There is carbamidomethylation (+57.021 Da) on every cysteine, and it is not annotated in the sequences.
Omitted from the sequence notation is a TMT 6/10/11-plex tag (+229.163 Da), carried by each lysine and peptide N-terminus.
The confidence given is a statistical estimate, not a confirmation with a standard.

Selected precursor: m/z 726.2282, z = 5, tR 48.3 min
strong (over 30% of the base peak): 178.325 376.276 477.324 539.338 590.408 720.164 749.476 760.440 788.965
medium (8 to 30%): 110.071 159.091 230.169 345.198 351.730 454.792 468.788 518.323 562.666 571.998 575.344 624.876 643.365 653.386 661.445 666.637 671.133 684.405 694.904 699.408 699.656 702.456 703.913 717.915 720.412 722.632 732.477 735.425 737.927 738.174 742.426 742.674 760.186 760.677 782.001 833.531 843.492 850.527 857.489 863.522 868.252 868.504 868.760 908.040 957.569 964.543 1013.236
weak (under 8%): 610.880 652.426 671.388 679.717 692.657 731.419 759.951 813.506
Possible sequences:
1. DKPHVNVGTIGHVDHGKTTLTAAITK (99%)
Elemental formula: C150[13C]16H276N40[15N]4O45
Calculated mass: 3626.1079 Da
Intensity explained: 50%
From protein: Elongation factor Tu, mitochondrial (TUFM, P49411)
Residues: 57-82
Protein's organism: Homo sapiens
Residues the ladder does not order: P3-H4, I10-G11, G16-L20
Annotated peaks:
m/z 110.071: immonium H
m/z 230.169: tag ion
m/z 345.198: b1+
m/z 351.730: b2++
m/z 376.276: y1+
m/z 468.788: b4++
m/z 477.324: y2+
m/z 518.323: b5++
m/z 571.998: b12+++
m/z 575.344: b6++
m/z 590.408: y3+
m/z 624.876: b7++
m/z 643.365: b14+++
m/z 653.386: b8++
m/z 661.445: y4+
m/z 684.405: y15+++
m/z 694.904: b9-H2O++
m/z 702.456: b2+
m/z 703.913: b9++
m/z 722.632: prec-H2O^5
m/z 732.477: y5+
m/z 782.001: y11++
m/z 788.965: b11++
m/z 833.531: y6+
m/z 850.527: y12++
m/z 857.489: b12++
m/z 908.040: y13++
m/z 957.569: y14++
m/z 964.543: b14++
m/z 1013.236: b23+++

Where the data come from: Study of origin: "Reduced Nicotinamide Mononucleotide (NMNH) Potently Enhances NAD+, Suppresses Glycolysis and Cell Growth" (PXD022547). The sample was sourced from Homo sapiens. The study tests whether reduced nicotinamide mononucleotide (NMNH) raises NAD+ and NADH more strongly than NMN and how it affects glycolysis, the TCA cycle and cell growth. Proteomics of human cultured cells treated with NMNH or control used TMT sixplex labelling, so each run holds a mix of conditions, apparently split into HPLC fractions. Protease for the digest: trypsin. Mass spectrometer Orbitrap Fusion Lumos, fragmentation HCD.